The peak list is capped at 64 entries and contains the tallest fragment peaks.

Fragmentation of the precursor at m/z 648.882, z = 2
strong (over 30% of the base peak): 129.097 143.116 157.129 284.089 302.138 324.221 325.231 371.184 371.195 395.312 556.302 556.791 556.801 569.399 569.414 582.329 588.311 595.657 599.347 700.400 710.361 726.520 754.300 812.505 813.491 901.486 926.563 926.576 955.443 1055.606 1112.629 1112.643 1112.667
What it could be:
1. AIGEIITPVVER (prob. 99%)
Molecular formula: C58H101N15O18; Matched intensity: 27%; Cleavages seen: 6 of 11; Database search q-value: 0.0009; Measured neutral mass: 1295.749 Da
What each peak is: y7 (813.49) | y8 (926.56) | y10 (1112.63) | b4 (371.20) | y5-NH3 (582.33) | y5 (599.35) | y6 (700.40) | y9 (1055.61)

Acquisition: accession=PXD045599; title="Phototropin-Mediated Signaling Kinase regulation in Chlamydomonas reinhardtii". The analysed material came from Chlamydomonas reinhardtii. enzyme=trypsin. Instrument | TripleTOF 5600.